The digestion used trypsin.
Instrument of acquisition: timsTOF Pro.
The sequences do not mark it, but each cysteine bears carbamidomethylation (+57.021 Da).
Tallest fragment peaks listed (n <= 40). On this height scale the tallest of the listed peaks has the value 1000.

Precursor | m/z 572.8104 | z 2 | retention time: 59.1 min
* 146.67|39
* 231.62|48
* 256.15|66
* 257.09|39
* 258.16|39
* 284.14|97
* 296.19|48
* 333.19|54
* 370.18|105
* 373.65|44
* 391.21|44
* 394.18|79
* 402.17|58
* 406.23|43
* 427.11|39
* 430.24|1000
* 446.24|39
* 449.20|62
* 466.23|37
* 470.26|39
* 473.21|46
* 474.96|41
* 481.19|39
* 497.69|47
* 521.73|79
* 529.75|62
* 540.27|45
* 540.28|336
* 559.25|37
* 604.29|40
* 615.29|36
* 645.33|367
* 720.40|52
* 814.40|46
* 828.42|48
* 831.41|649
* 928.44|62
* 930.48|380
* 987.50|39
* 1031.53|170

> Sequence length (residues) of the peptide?
9 amino acid residues.

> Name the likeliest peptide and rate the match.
{"ITVWSQPWK": "confident, 99%"}

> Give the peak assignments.
- 430.24: y3
- 831.41: y6
- 930.48: y7
- 645.33: y5
- 1031.53: y8
- 284.14: int(PW)
- 256.15: int(PW-CO)
- 402.17: int(WSQ)
- 333.19: y2
- 296.19: b3-H2O

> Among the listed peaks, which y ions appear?
y2, y3, y5, y6, y7 and y8.

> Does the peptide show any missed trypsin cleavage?
Missed sites: 0.

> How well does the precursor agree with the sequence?
Theoretical m/z = 572.8111, thus error = -1.3 ppm.